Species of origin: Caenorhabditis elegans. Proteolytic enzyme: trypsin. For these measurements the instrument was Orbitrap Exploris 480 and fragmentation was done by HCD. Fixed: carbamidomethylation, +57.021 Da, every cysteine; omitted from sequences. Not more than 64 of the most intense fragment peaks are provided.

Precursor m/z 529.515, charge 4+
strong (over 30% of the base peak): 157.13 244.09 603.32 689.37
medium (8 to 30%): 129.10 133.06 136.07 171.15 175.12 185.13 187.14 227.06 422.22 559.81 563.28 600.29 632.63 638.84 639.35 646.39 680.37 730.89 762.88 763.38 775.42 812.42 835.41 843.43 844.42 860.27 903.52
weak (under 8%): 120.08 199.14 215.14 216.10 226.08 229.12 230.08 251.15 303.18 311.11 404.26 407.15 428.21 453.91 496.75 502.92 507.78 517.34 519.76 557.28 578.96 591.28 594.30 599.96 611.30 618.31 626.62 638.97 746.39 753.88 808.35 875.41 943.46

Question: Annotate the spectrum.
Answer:
y1 175.12
y3 404.26
y4 517.34
y5 646.39
y6 775.42
y7 903.52
y9(2+) 559.81
y10(2+) 603.32
y11(2+) 638.84
y12(2+) 689.37
y13(2+) 762.88
y14(2+) 844.42
y14(3+) 563.28
b2 185.13
b4 428.21
b5 591.28
y8-NH3(2+) 507.78
y12-H2O(2+) 680.37
y13-CH4SO(2+) 730.89
y13-H2O(2+) 753.88
y14-CH4SO(2+) 812.42
y14-H2O(2+) 835.41
a2 157.13
internal LT-CO 187.14
internal LT 215.14
internal SQ 216.10
internal LD 229.12
internal DQ 244.09
internal YM(+15.99) 311.11
internal DQY 407.15
imm Y 136.07
y13(2+)+i 763.38

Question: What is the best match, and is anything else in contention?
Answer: ALDQYM(+15.99)TASSQKEELTKR [0.99]